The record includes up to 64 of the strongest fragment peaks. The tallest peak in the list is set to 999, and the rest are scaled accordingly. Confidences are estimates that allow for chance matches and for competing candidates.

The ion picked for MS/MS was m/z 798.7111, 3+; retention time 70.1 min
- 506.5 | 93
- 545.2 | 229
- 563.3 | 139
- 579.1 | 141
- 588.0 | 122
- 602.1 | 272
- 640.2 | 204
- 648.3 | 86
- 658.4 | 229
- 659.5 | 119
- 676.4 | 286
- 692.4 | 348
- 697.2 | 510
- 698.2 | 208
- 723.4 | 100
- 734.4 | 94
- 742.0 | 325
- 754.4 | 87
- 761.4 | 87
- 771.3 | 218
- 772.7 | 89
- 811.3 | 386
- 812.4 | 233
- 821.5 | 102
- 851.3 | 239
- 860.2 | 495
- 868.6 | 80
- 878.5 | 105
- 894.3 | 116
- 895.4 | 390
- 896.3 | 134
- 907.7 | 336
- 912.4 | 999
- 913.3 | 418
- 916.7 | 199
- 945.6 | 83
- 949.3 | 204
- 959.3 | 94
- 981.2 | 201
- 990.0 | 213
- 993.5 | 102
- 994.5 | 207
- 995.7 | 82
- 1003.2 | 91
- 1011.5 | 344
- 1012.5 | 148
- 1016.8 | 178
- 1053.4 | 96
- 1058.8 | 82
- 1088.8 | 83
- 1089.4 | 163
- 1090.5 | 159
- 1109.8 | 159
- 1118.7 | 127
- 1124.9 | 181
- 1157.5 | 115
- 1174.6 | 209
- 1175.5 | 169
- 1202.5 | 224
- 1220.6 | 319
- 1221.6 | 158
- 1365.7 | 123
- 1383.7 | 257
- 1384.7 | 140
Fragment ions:
ion	m/z
y6	640.2
y7 +G	697.2
y8 +N	811.3
y9 +T	912.4
y10 +V	1011.5
y11 +Y	1174.6
y11++	588.0
y14++ +GTL	723.4
y16++ +IC[Carbamidomethyl]	860.2
y17++ +I	916.7
y18++ +F	990.0
y21++ +GEA	1118.7
b6	563.3
b7 +I	676.4
b9 +IC[Carbamidomethyl]	949.3
b12 +GTL	1220.6
b13 +Y	1383.7
b13++	692.4
b14++ +V	742.0
b22++	1124.9
y9-NH3	895.4
y10-H2O	993.5
b7-H2O	658.4
b8-H2O	771.3
b6-H2O or b11-H2O++	545.2
b7-H2O M+1	659.5
y7 M+1	698.2
y8 M+1	812.4
y9-NH3 M+1	896.3
y9 M+1	913.3
y10 M+1	1012.5
y11 M+1	1175.5
b12 M+1	1221.6
b13 M+1	1384.7
Interpretation: SAGEAFIIC[Carbamidomethyl]GTLYVTNGYS[Formyl]GGTK
Reliability: 0.50
Runners-up: SAGEAFIIC[Carbamidomethyl]GTLYVTNGYSGGT[Formyl]K 0.35; none of these 0.15

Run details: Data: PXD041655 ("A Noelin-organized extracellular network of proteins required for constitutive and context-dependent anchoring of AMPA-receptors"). Species listed for the study: Mus musculus and Rattus norvegicus. Conditions of this sample: method: Orbitrap Elite, nanoLC-MS/MS, CID top-10, positive; genotype: wild type; treatment: affinity purification with anti-His-tag antibody. The proteins had been digested by trypsin. Precursor fragmentation: CID. Fragment tolerance: 0.5 m/z.